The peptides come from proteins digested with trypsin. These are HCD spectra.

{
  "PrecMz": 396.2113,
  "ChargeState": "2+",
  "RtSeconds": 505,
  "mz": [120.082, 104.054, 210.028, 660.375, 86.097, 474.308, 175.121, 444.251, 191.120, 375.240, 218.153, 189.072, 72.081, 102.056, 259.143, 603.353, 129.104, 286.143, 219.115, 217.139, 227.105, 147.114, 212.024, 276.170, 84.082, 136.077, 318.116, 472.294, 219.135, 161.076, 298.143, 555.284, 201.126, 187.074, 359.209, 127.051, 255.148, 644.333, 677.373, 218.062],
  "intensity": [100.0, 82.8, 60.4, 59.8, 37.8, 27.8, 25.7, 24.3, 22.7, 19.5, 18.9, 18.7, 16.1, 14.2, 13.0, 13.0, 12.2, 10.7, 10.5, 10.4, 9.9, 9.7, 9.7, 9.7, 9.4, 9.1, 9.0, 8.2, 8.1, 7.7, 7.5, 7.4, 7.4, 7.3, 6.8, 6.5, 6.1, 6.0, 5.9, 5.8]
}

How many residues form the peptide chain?
The peptide has 7 residues.

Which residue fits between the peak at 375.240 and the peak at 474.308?
Spacing 99.068 -> valine (V), residue mass 99.068.

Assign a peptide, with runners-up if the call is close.
MGEVVTR (prob. 0.99)

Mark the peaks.
72.081	immonium V
102.056	immonium E
104.054	immonium M
161.076	a2
175.121	y1
187.074	internal GE
189.072	b2
201.126	internal VT
259.143	y2-NH3
276.170	y2
286.143	internal GEV
318.116	b3
375.240	y3
474.308	y4
603.353	y5
660.375	y6